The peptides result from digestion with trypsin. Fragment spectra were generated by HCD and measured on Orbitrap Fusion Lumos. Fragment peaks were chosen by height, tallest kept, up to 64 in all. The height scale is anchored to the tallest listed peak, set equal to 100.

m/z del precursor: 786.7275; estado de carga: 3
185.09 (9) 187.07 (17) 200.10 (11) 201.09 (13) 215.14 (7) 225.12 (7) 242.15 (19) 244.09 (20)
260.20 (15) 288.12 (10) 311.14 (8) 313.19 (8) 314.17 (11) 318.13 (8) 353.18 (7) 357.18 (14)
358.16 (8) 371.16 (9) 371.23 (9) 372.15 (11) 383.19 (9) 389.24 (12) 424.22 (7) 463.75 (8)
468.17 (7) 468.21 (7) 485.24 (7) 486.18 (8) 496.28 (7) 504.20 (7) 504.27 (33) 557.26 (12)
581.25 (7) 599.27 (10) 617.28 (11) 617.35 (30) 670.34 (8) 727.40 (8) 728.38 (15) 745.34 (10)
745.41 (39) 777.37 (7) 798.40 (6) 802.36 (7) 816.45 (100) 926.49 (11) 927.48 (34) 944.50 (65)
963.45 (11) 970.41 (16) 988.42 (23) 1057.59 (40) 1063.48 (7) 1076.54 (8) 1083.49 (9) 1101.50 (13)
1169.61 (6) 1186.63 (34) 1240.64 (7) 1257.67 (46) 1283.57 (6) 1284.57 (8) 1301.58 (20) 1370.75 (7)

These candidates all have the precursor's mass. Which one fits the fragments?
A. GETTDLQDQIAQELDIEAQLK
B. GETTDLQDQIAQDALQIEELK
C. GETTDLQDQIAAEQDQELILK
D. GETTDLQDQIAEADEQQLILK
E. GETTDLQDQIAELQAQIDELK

The answer is E, GETTDLQDQIAELQAQIDELK. Number of matched b and y ions: 12 for A, 12 for B, 11 for C, 13 for D and 19 for E.

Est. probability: 99%
Fragment matches: y2 at 260.20, y3 at 389.24, y4 at 504.27, y5 at 617.35, y6 at 745.41, y7 at 816.45, y8 at 944.50, y9 at 1057.59, y10 at 1186.63, y11 at 1257.67, y12 at 1370.75, b2 at 187.07, b3 at 288.12, b5 at 504.20, b6 at 617.28, b7 at 745.34, b9 at 988.42, b10 at 1101.50, b12 at 1301.58, y3-H2O at 371.23, y6-H2O at 727.40, y6-NH3 at 728.38, y8-H2O at 926.49, y8-NH3 at 927.48, y8-H2O++ at 463.75, y10-NH3 at 1169.61, y11-NH3 at 1240.64, b4-H2O at 371.16, b5-H2O at 486.18, b6-H2O at 599.27, b9-H2O at 970.41, b10-H2O at 1083.49, b12-H2O at 1283.57, int. QA at 200.10, int. AE at 201.09, int. LQ at 242.15, int. QD at 244.09, int. QIA at 313.19, int. IAE at 314.17, int. TTD at 318.13, int. DLQ at 357.18, int. IDE at 358.16, int. QDQ at 372.15, int. LQDQ at 485.24, b12-H2O iso1 at 1284.57